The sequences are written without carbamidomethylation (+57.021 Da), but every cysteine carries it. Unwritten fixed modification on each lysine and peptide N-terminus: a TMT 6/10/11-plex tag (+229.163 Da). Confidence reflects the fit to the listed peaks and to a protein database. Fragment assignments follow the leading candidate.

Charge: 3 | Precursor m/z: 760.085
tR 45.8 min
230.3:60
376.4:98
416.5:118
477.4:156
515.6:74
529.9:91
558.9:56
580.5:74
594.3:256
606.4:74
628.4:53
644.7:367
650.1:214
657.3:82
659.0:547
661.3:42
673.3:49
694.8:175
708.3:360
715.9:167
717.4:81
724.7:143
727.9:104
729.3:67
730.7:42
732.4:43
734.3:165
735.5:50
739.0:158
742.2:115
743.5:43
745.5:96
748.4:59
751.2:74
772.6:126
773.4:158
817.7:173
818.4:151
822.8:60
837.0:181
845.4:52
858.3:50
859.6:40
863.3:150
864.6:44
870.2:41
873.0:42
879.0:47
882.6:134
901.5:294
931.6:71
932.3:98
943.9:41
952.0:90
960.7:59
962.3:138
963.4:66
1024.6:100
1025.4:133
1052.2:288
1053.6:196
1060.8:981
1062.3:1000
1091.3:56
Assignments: 376.4 = y1; 477.4 = y2; 606.4 = y3; 734.3 = y4; 863.3 = y5; 962.3 = y6; 1091.3 = y7; 817.7 = y10++; 882.6 = y11++; 932.3 = y12++; 529.9 = b6++; 594.3 = b7++; 659.0 = b8++; 708.3 = b9++; 773.4 = b10++; 837.0 = b11++; 901.5 = b12++; 952.0 = b13++; 717.4 = y4-NH3; 845.4 = y5-H2O; 673.3 = a5; 735.5 = y4 iso1; 963.4 = y6 iso1
Assignment: GEVEGKEEVEQETK
P(correct): 99%
Modified residues: only the fixed ones | Chemical formula: C89[13C]12H167N20[15N]3O35 | Calculated mass: 2277.2309 Da | Backbone bonds with an ion: 11 of 13 | Species: Homo sapiens | Observed mass: 2277.233 Da

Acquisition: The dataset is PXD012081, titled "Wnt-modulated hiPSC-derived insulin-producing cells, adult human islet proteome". Species of origin: Homo sapiens. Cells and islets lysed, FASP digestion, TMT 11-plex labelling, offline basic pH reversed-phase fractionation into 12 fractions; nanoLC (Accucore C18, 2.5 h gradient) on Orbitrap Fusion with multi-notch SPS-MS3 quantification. The sample: run type: fraction series; material: hiPSC-derived pancreatic endocrine cells and adult pancreatic islets (mixed in TMT pool); extract: basic pH reversed-phase peptide fraction. Digestion: trypsin. The spectra come from Orbitrap Fusion, and fragmentation was by CID. Fragments were measured at unit resolution, so match them within 0.5 m/z.